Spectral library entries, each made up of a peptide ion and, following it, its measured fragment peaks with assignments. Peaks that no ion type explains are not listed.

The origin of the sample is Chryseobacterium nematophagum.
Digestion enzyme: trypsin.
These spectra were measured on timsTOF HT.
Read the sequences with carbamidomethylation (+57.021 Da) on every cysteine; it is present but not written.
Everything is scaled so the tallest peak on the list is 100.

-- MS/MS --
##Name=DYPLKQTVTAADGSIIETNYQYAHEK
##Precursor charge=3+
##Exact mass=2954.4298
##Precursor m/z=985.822
|MZ|I (%)|Annotation|
|-----|-----|-----|
|413.217|32|y3|
|484.249|18|y4|
|489.240|30|b4|
|594.816|19|b11 2+|
|641.787|26|y10 2+|
|647.312|37|y5|
|652.331|22|b12 2+|
|652.831|26|b12 2+ isotope|
|745.385|22|b6|
|771.894|26|b15-H2O 2+|
|828.426|20|b7-H2O|
|893.123|34|y24 3+|
|938.443|22|y7|
|945.496|21|b8|
|1005.988|18|y18 2+|
|1046.545|17|b9|
|1052.491|29|y8|
|1117.572|18|b10|
|1153.531|20|y9|
|1188.635|32|b11|
|1282.571|56|y10|
|1360.674|59|b13|
|1395.652|36|y11|
|1396.631|21|b25-NH3 2+|
|1429.701|100|b14-H2O|
|1447.705|17|b14|
|1543.789|28|b15-NH3|
|1595.769|47|y13|
|1652.804|42|y14|
|1802.921|22|b17|
|2339.128|33|y21|
Confidence: confident

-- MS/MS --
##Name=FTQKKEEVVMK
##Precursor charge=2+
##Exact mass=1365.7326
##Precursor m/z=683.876
|MZ|I (%)|Annotation|
|-----|-----|-----|
|278.150|1|y2|
|358.160|1|EEV internal|
|359.172|2|b3-H2O|
|377.218|2|y3|
|476.290|1|y4|
|495.787|1|y8 2+|
|550.813|2|y9-H2O 2+|
|601.339|1|y10-H2O 2+|
|734.376|4|y6|
|862.474|8|y7|
|891.458|2|b7|
|972.518|3|b8-H2O|
|990.525|4|b8|
|990.565|4|y8|
|1061.601|2|a9|
|1071.581|1|b9-H2O|
|1089.591|6|b9|
|1100.604|8|y9-H2O|
|1118.628|5|y9|
|1202.630|1|b10-H2O|
|1219.668|8|y10|
|1220.635|2|b10|
|1366.743|100|p|
Confidence: confident

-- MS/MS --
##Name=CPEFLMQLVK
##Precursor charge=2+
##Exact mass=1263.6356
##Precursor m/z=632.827
|MZ|I (%)|Annotation|
|-----|-----|-----|
|260.107|4|MQ internal|
|359.269|10|y3|
|372.192|5|EFL-H2O internal|
|373.191|13|LMQ internal|
|387.133|30|b3|
|390.206|5|EFL internal|
|470.300|5|y4-NH3|
|487.326|10|y4|
|506.207|4|a4|
|516.186|7|b4-H2O|
|534.197|7|b4|
|552.816|14|y9 2+|
|618.292|10|PEFLM internal|
|618.365|46|y5|
|647.287|21|b5|
|731.450|56|y6|
|760.312|7|b6-H2O|
|778.325|18|b6|
|878.516|54|y7|
|889.375|6|b7-NH3|
|906.390|15|b7|
|991.477|18|a8|
|1001.451|6|b8-H2O|
|1007.557|27|y8|
|1019.470|5|b8|
|1104.608|54|y9|
|1118.523|6|b9|
|1264.649|100|p|
Confidence: confident

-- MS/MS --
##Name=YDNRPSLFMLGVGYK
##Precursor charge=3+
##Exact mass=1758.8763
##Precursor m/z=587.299
|MZ|I (%)|Annotation|
|-----|-----|-----|
|310.175|5|y2|
|349.185|4|y3-H2O|
|367.197|17|y3|
|392.202|2|LFM internal|
|415.200|5|b7-NH3 2+|
|455.236|4|NRPS internal|
|466.268|12|y4|
|488.245|2|b8-H2O 2+|
|497.243|11|b8 2+|
|523.289|93|y5|
|549.242|9|b4|
|636.372|100|y6|
|647.817|2|b11 2+|
|705.330|6|a6|
|715.319|17|b6-H2O|
|716.305|4|b6-NH3|
|733.329|31|b6|
|767.414|81|y7|
|818.418|42|a7|
|829.389|7|b7-NH3|
|846.411|93|b7|
|914.485|41|y8|
|965.490|27|a8|
|975.476|4|b8-H2O|
|976.454|7|b8-NH3|
|993.481|64|b8|
|1124.525|32|b9|
|1367.756|8|y12|
|1463.798|4|y13-H2O|
|1481.798|58|y13|
|1596.825|84|y14|
Confidence: confident

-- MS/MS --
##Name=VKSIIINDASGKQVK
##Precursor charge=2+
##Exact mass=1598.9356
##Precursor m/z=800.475
|MZ|I (%)|Annotation|
|-----|-----|-----|
|314.207|13|SII internal|
|315.208|21|b3|
|357.216|27|y3-NH3|
|400.294|14|a4|
|428.283|11|b4|
|523.370|17|b5-H2O|
|541.376|28|b5|
|559.348|24|y5|
|613.855|11|b12 2+|
|636.444|11|b6-H2O|
|646.393|25|y6|
|654.462|28|b6|
|686.898|62|y13 2+|
|717.423|46|y7|
|718.909|11|b14-NH3 2+|
|727.416|21|b14 2+|
|742.440|14|y14-NH3 2+|
|768.495|14|b7|
|832.452|16|y8|
|883.539|18|b8|
|946.499|100|y9|
|1059.582|88|y10|
|1172.661|87|y11|
|1285.740|22|y12|
|1354.775|37|b13|
|1372.777|18|y13|
|1500.868|98|y14|
Confidence: confident